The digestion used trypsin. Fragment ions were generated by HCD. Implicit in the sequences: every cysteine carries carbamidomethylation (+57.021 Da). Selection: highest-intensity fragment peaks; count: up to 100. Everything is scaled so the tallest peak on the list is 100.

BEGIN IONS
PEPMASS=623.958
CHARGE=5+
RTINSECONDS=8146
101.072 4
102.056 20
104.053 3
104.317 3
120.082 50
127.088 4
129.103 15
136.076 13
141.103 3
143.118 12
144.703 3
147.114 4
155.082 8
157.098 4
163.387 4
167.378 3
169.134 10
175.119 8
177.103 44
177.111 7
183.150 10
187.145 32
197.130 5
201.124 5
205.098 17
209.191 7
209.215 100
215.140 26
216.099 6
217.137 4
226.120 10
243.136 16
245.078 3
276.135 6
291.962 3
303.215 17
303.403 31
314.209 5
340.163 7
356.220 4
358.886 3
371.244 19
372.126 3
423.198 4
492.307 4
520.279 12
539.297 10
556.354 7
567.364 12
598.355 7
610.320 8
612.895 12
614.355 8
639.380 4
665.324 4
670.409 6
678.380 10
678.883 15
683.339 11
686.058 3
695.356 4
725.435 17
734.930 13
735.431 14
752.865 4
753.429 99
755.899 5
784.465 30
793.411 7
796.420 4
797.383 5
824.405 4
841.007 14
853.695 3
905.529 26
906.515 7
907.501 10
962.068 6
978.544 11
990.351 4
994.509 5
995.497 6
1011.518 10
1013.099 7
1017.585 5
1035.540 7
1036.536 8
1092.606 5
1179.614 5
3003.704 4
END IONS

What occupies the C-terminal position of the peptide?
R, that is, arginine.

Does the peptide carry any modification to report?
No, nothing to report.

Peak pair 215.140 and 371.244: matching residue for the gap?
The difference is 156.104, which corresponds to arginine (R), residue mass 156.101.

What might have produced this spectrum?
TIRPVGEPGANTLELVEDLKLEVTPIRR (confident, 99%)

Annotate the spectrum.
y1	175.119
y8^2	492.307
y9^2	556.354
y10^2	612.895
y11^2	670.409
y12^2	734.930
y13^2	784.465
y14^2	841.007
y15^2	905.529
y16^2	962.068
b2	215.140
b3	371.244
b5	567.364
b7	753.429
b9	907.501
b10	978.544
b2-H2O	197.130
a2	187.145
a7	725.435
int. PGA	226.120
int. PGAN	340.163
int. LEL	356.220
imm(E)	102.056
y12^2 M+1	735.431
Probably co-isolated: GFAVTLAHIFKEPATINYPFEK (4+), giving y1 147.114, b2 205.098, b3 276.135, y4 520.279, y5 683.339, y6 797.383, y8 1011.518, y10 1179.614